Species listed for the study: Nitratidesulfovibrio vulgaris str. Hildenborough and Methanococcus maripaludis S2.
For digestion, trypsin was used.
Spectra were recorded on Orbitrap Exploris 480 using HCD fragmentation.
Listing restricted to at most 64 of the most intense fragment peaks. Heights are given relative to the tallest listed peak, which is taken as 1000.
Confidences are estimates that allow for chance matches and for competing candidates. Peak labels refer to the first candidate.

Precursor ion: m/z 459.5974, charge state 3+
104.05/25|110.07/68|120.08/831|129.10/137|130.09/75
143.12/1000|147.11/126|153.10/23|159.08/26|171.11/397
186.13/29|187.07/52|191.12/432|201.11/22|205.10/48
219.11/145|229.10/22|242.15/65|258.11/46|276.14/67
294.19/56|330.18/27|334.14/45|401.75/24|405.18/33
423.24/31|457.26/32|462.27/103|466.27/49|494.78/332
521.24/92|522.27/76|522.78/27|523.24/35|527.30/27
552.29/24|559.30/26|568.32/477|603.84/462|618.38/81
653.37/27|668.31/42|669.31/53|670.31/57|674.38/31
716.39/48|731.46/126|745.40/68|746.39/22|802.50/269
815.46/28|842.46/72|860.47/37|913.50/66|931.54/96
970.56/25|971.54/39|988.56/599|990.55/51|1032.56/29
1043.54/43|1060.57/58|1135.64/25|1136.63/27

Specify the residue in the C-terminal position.
K (lysine).

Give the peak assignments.
| m/z | ion |
|---|---|
| 147.11 | y1 +K |
| 294.19 | y2 +F |
| 462.27 | y4 +PA |
| 618.38 | y5 +R |
| 731.46 | y6 +L |
| 802.50 | y7 +A |
| 401.75 | y7(2+) |
| 931.54 | y8 +E |
| 466.27 | y8(2+) |
| 988.56 | y9 +G |
| 494.78 | y9(2+) |
| 568.32 | y10(2+) +F |
| 603.84 | y11(2+) +A |
| 653.37 | y12(2+) +V |
| 171.11 | b2 +AV |
| 242.15 | b3 +A |
| 129.10 | y1-H2O |
| 130.09 | y1-NH3 |
| 970.56 | y9-H2O |
| 971.54 | y9-NH3 |
| 153.10 | b2-H2O |
| 143.12 | a2 |
| 159.08 | internal GE-CO |
| 187.07 | internal GE |
| 191.12 | internal AF-CO |
| 205.10 | internal FG |
| 219.11 | internal AF |
| 258.11 | internal GEA |
| 276.14 | internal AFG |
| 334.14 | internal FGE |
| 405.18 | internal AFGE |
| 120.08 | imm. F |

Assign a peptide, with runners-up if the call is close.
AVAFGEALRPAFK (0.99)
Further peaks fit a co-eluting peptide: FPGKPMADIHGVPMVGHVTFR (5+), giving y3 423.24, b5 527.30, y6 716.39, y7 815.46